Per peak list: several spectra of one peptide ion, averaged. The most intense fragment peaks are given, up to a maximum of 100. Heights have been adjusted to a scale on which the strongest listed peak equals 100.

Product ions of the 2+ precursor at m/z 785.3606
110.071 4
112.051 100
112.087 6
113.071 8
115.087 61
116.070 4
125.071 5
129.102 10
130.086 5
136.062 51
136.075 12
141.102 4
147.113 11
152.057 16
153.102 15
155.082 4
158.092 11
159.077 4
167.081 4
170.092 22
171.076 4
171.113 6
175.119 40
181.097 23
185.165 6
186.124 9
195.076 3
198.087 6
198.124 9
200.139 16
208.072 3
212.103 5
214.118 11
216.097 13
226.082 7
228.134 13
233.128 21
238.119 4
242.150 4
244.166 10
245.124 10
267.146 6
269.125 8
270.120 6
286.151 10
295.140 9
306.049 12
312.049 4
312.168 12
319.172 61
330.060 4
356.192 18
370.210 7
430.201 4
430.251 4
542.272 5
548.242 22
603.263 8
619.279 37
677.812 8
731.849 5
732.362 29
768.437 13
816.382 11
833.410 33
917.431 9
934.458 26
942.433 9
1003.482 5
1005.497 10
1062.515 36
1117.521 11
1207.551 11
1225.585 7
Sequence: GGTP[+31.9898]YGATTIAGGDGSR
Confidence in the match: firm, 99%
Also possible: none in contention
Monoisotopic mass: 1568.7067 Da
Share of listed intensity explained: 38%
Protein match: NAD(P)H dehydrogenase (quinone) (wrbA, P0A8G6)
Species: Escherichia coli
Order taken from the database: G1-T3, G12-D14, G15-S16
Peak identities:
imm R-NH3	112.087
imm Y	136.075
y1-NH3	158.092
y1	175.119
b3-H2O	198.087
b3	216.097
int IAG	242.150
y2-NH3	245.124
y3	319.172
y6	548.242
y7	619.279
y14(2+)	677.812
y8	732.362
y9-NH3	816.382
y9	833.410
y10-NH3	917.431
y10	934.458
y11	1005.497
y12	1062.515
y13	1225.585

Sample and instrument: The sample derives from Escherichia coli. Fragmentation type: HCD.